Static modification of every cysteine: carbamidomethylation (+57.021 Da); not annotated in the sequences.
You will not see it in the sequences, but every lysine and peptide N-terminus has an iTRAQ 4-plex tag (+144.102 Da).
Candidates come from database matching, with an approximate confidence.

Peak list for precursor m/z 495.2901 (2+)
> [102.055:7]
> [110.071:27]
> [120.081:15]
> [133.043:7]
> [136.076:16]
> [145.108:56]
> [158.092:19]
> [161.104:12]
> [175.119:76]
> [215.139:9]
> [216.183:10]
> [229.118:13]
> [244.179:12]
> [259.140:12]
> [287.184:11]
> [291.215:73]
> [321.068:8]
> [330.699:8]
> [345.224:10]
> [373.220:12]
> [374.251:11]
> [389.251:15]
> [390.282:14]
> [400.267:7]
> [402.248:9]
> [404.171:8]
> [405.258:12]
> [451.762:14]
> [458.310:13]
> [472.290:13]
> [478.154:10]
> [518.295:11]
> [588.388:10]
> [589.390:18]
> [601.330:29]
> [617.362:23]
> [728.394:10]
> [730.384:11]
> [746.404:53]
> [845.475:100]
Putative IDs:
1) VEVELTR (high, 95%)
Chemical formula: C40[13C]3H76N11[15N]O14
Monoisotopic mass: 988.5675 Da
Precursor mass error: -1.9 ppm
Share of listed intensity explained: 46%
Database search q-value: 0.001
Source protein: Monocarboxylate transporter 10 (Slc16a10, Q3U9N9)
Location: 46-52
Measured neutral mass: 988.566 Da
Stretches of unproven order: L5-T6
Peak labels:
> [102.055:7] imm(E)
> [110.071:27] ?
> [120.081:15] ?
> [133.043:7] ?
> [136.076:16] ?
> [145.108:56] cleaved tag
> [158.092:19] y1-NH3
> [161.104:12] ?
> [175.119:76] y1
> [215.139:9] ?
> [216.183:10] a1
> [229.118:13] ?
> [244.179:12] b1
> [259.140:12] y2-NH3
> [287.184:11] ?
> [291.215:73] ?
> [321.068:8] ?
> [330.699:8] ?
> [345.224:10] a2
> [373.220:12] b2
> [374.251:11] ?
> [389.251:15] y3
> [390.282:14] ?
> [400.267:7] ?
> [402.248:9] ?
> [404.171:8] ?
> [405.258:12] ?
> [451.762:14] ?
> [458.310:13] ?
> [472.290:13] b3
> [478.154:10] ?
> [518.295:11] y4
> [588.388:10] ?
> [589.390:18] ?
> [601.330:29] b4
> [617.362:23] y5
> [728.394:10] y6-H2O
> [730.384:11] ?
> [746.404:53] y6
> [845.475:100] ?

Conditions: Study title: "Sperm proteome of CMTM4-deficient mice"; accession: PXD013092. organism=Mus musculus. Experimental condition: material: sperm; itraq mix: Cmtm4 knockout and wild type. The digesting enzyme was trypsin. The instrument in this experiment was Q Exactive.